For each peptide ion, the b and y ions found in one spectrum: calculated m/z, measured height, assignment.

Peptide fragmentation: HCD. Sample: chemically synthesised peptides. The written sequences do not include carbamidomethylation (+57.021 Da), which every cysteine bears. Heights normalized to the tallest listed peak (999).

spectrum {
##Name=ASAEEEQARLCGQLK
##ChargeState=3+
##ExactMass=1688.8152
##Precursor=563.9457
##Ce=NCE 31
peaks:
147.11 = 410 y1
159.08 = 459 b2
230.11 = 65 b3
260.20 = 134 y2
359.16 = 84 b4
473.27 = 85 y8^2+
537.30 = 176 y9^2+
601.82 = 336 y10^2+
605.31 = 106 y5
666.34 = 899 y11^2+
730.86 = 839 y12^2+
766.38 = 999 y13^2+
809.90 = 334 y14^2+
}

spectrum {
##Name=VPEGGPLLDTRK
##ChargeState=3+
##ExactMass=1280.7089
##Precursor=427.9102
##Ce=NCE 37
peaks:
147.11 = 31 y1
197.13 = 41 b2
202.63 = 35 y3^2+
260.15 = 7 y4^2+
303.21 = 37 y2
316.69 = 52 y5^2+
404.26 = 999 y3
421.76 = 77 y7^2+
440.21 = 170 b5
450.27 = 27 y8^2+
478.78 = 37 y9^2+
519.29 = 631 y4
537.27 = 34 b6
543.30 = 10 y10^2+
591.83 = 12 y11^2+
632.37 = 423 y5
650.35 = 26 b7
745.46 = 118 y6
842.51 = 78 y7
899.53 = 24 y8
956.55 = 185 y9
1085.59 = 74 y10
}

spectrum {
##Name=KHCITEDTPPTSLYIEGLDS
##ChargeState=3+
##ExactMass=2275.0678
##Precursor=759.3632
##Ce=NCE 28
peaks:
106.05 = 306 y1
221.08 = 673 y2
493.22 = 160 b8^2+
520.22 = 106 y5
684.32 = 181 b12^2+
740.86 = 583 b13^2+
822.39 = 999 b14^2+
878.93 = 474 b15^2+
943.45 = 218 b16^2+
971.96 = 464 b17^2+
985.44 = 321 b8
1028.51 = 199 b18^2+
}

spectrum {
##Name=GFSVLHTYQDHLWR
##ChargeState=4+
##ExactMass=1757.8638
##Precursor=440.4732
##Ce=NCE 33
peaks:
175.12 = 351 y1
205.10 = 278 b2
292.13 = 62 b3
306.17 = 330 y4^2+
361.20 = 612 y2
363.69 = 72 y5^2+
419.20 = 999 y9^3+
427.72 = 79 y6^2+
456.90 = 377 y10^3+
474.28 = 736 y3
489.92 = 70 y11^3+
509.25 = 263 y7^2+
518.93 = 355 y12^3+
559.77 = 613 y8^2+
611.34 = 658 y4
628.30 = 647 y9^2+
684.84 = 226 y10^2+
726.37 = 316 y5
734.38 = 14 y11^2+
854.43 = 289 y6
1017.49 = 303 y7
1118.54 = 390 y8
}

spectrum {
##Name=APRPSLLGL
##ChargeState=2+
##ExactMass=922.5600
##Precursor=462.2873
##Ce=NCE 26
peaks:
132.10 = 226 y1
169.10 = 6 b2
189.12 = 632 y2
302.21 = 83 y3
311.69 = 21 b6^2+
325.20 = 50 b3
368.23 = 53 b7^2+
396.74 = 109 b8^2+
426.77 = 15 y8^2+
509.28 = 36 b5
599.38 = 19 y6
622.37 = 602 b6
735.45 = 999 b7
755.48 = 15 y7
792.47 = 425 b8
852.53 = 11 y8
}

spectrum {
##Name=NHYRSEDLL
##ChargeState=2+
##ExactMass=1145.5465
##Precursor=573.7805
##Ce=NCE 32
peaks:
132.10 = 190 y1
245.19 = 64 y2
252.11 = 373 b2
394.18 = 33 b6^2+
415.17 = 30 b3
451.69 = 999 b7^2+
508.23 = 170 b8^2+
516.76 = 230 y8^2+
571.27 = 31 b4
732.39 = 120 y6
787.35 = 63 b6
895.45 = 641 y7
902.38 = 686 b7
1015.46 = 125 b8
1032.51 = 26 y8
}